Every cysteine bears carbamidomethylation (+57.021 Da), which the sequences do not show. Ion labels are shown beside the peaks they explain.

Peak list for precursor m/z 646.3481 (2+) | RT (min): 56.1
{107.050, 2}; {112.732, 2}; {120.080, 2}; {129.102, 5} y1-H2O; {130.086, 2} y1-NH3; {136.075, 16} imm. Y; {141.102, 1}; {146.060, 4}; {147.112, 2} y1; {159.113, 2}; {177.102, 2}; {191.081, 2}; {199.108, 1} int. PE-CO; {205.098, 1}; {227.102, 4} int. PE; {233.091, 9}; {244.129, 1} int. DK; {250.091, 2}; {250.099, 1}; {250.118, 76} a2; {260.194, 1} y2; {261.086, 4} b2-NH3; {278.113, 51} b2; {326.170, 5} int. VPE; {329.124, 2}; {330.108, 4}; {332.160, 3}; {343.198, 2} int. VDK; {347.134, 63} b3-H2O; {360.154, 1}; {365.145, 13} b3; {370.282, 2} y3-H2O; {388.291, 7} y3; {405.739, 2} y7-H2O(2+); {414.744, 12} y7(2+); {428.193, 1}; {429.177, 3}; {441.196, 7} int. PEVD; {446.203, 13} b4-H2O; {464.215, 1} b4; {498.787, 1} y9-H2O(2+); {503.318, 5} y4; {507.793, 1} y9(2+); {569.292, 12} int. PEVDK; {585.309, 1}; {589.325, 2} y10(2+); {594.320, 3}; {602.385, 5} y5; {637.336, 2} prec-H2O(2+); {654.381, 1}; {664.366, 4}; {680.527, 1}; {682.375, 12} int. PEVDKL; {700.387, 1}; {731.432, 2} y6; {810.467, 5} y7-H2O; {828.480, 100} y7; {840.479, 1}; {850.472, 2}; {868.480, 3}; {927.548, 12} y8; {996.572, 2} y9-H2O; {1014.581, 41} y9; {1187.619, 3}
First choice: NYSVPEVDKLK
Match confidence: almost certain
Chemical formula: C58H94N14O19
Theoretical neutral mass: 1290.6820 Da
Error: -0.2 ppm
Bonds covered: 10 of 10
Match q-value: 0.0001
Source protein: E1 ubiquitin-activating enzyme (AXG93_421s1070, A0A176VKI0)
Residues: 879-889
Organism: Marchantia polymorpha
Observed mass: 1290.682 Da

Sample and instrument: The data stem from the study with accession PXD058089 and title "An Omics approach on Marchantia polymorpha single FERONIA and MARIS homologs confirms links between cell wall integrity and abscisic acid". The sample derives from Marchantia polymorpha. Conditions of this sample: run type: fraction series; material: thallus with rhizoids; pooled conditions: Tak-1, Tak-2, Mpfer-1, Mpmri-1; extract: strong cation exchange fractionation; fraction: SCX fraction 7. Enzyme: trypsin. Note that the data were acquired on Q Exactive Plus with HCD fragmentation.